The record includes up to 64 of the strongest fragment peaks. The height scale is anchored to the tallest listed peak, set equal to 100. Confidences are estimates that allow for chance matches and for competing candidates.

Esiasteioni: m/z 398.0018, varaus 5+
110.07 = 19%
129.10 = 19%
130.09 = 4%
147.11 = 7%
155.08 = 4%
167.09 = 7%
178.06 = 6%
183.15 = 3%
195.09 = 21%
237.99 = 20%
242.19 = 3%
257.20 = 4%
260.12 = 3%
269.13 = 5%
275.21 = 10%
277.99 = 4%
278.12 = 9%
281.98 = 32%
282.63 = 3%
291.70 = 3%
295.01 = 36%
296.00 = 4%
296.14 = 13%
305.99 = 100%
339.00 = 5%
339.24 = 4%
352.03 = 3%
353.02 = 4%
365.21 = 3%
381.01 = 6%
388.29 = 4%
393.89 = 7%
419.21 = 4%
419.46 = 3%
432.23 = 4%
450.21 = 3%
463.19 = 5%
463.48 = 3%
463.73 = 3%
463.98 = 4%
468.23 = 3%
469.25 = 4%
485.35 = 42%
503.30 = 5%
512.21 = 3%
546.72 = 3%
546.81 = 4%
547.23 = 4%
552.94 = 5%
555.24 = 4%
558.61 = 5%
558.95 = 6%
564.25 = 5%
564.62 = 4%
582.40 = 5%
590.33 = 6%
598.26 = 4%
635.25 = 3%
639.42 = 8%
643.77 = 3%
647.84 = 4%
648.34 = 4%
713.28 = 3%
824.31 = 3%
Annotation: 110.07 Imm-H, 129.10 y1-18, 130.09 y1-17, 147.11 y1, 257.20 y2-18, 269.13 internal-PGN, 275.21 y2, 278.12 b3-18, 282.63 b6^2, 291.70 y5^2, 296.14 b3, 339.24 internal-PLK, 388.29 y3, 393.89 y11^3, 432.23 y12^3, 450.21 b5, 485.35 y4, 503.30 y9^2, 512.21 internal-PGNQD, 546.81 y10^2, 547.23 b6-17, 564.25 b6, 582.40 y5, 590.33 y11^2, 639.42 y6, 647.84 y12^2, 648.34 y12^2+i
Interpretation: TGHPGNQDSSHTQGPPLKK
Assignment confidence: 99%
Theoretical neutral mass: 1984.9715 Da | Backbone bonds with an ion: 13 of 18 | Precursor neutral mass: 1984.973 Da | Residues whose order the peaks leave open: T1-H3, P4-G5, H11-Q13

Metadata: The sample is from Homo sapiens. The peptide ions were fragmented by HCD.